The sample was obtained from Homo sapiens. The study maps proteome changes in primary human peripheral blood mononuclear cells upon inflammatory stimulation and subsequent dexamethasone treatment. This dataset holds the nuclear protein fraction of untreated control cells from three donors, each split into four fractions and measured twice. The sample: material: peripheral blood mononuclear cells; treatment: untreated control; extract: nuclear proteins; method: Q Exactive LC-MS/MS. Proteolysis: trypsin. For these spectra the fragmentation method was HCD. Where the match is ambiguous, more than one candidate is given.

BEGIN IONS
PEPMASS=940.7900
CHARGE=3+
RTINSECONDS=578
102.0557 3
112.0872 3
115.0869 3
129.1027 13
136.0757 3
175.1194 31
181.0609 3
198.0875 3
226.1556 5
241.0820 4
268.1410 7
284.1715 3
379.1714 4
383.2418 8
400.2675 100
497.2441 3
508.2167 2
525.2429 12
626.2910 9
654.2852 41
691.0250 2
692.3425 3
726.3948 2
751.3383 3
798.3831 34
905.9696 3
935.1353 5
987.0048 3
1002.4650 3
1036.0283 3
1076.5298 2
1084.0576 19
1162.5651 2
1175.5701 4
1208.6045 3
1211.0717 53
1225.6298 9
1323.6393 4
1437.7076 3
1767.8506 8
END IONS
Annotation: E immonium at 102.0557, R-NH3 immonium at 112.0872, y1 at 175.1194, int(PK) at 226.1556, b2 at 268.1410, b3-NH3 at 379.1714, y3-NH3 at 383.2418, y3 at 400.2675, a4 at 497.2441, b4-NH3 at 508.2167, b4 at 525.2429, a5 at 626.2910, b5 at 654.2852, b12++ at 692.3425, y7 at 726.3948, b6 at 751.3383, b14++ at 798.3831, y20++ at 987.0048, b9 at 1002.4650, y22++ at 1084.0576, y13-NH3 at 1208.6045, b24++ at 1211.0717, y13 at 1225.6298, b26++ at 1323.6393, y15 at 1437.7076
Candidates:
- [Gln->pyro-Glu]-QRQEEPPPGPQRPDQSAAAAGPGDPKR: 0.90
Modifications: cyclisation to pyroglutamate on the N-terminus; Monoisotopic mass: 2819.3699 Da; Protein: Telomerase RNA component interacting RNase (TRIR, Q9BQ61); Position in protein: 79-105; Neutral mass: 2819.348 Da